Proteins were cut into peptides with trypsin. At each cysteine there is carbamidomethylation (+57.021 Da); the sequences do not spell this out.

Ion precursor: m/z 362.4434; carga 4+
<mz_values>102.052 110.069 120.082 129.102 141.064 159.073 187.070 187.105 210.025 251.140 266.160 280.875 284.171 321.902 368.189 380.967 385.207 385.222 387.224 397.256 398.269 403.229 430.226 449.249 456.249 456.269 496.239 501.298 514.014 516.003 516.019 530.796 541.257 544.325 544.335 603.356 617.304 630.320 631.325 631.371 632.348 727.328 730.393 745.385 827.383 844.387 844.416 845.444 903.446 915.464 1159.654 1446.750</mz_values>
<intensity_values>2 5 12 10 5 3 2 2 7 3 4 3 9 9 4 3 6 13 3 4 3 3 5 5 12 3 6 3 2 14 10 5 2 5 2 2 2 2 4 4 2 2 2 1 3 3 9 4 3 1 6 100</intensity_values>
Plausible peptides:
1) TGEVSKDVSFLHK (very likely)
Modified residues: none
Monoisotopic mass: 1445.7514 Da
Backbone bonds with an ion: 7 of 12
Order not shown by the fragments: G2-E3, S5-K6, D7-S9, H12-K13
Explained peaks:
imm. H 110.069
imm. F 120.082
y1-H2O 129.102
b2-H2O 141.064
y2-H2O 266.160
y2 284.171
y10 3+ 387.224
y3 397.256
y12 3+ 449.249
y9 2+ 530.796
y4 544.325
y7 845.444
b9 903.446
y10 1159.654